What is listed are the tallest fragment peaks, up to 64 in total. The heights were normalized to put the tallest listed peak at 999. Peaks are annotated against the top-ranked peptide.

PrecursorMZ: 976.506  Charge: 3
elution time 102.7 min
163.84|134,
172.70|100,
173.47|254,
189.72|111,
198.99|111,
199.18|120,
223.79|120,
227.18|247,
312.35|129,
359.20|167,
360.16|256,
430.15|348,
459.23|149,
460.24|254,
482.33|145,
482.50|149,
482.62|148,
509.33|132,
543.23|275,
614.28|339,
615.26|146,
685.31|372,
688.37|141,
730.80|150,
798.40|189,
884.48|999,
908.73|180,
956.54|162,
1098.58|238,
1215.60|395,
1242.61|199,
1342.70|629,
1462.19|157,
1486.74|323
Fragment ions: y8+ 884.48; y12+ 1342.70; b11+ 1215.60; y14+ 1486.74; PFD internal 360.16; y4+ 460.24; b2+ 227.18; y10+ 1098.58; y3+ 359.20; PFDV internal 459.23; y6+ 688.37; a2+ 199.18
Proposed peptide: LLVQFQDEGGQLLGSPFDVPVDITPDK
Conf.: good, 90%
Formula: C133H207N31O43; Calculated mass: 2926.4964 Da; Bond coverage: 9 of 26; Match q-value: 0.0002; Neutral mass: 2926.496 Da

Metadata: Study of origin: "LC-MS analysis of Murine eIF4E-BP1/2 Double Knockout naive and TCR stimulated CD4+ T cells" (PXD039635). Sample source (organism): Mus musculus. Digestion protease: trypsin. Instrument = Orbitrap Fusion.